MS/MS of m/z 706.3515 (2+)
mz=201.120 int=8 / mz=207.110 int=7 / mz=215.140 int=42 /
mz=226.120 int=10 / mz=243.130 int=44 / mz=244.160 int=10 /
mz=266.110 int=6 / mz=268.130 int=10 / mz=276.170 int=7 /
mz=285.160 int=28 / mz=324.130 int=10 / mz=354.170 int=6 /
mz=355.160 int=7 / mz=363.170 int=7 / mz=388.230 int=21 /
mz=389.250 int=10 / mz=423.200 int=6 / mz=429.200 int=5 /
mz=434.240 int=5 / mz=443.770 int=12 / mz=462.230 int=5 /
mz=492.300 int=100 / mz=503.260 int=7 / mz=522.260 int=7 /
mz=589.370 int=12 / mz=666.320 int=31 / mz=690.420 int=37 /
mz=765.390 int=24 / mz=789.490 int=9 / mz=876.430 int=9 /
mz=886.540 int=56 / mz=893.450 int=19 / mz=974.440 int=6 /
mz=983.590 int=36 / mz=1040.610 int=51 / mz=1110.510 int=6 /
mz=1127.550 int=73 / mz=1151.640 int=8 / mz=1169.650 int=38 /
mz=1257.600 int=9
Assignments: 1127.550: y9+ | 666.320: y5+ | 285.160: b3+ | 765.390: y6+ | 388.230: y3+ | 893.450: y7+ | 268.130: b3-NH3+ | 876.430: y7-NH3+ | 355.160: b4-NH3+ | 503.260: y4+ | 363.170: internal SFQ | 1110.510: y9-NH3+
Possible sequences:
1) NGISFQVYDNVR (confident)
Modified residues: none
Chemical formula: C62H94N18O20
Matched intensity: 30%
Protein's organism: Rattus norvegicus
Observed mass: 1410.688 Da
Residues the ladder does not order: N1-I3, S4-F5, N10-R12

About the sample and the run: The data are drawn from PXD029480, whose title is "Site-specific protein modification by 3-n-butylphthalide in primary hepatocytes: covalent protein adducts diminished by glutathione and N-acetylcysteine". Taxonomy: Rattus norvegicus. The proteins were cleaved with trypsin. Recorded on Q Exactive HF-X.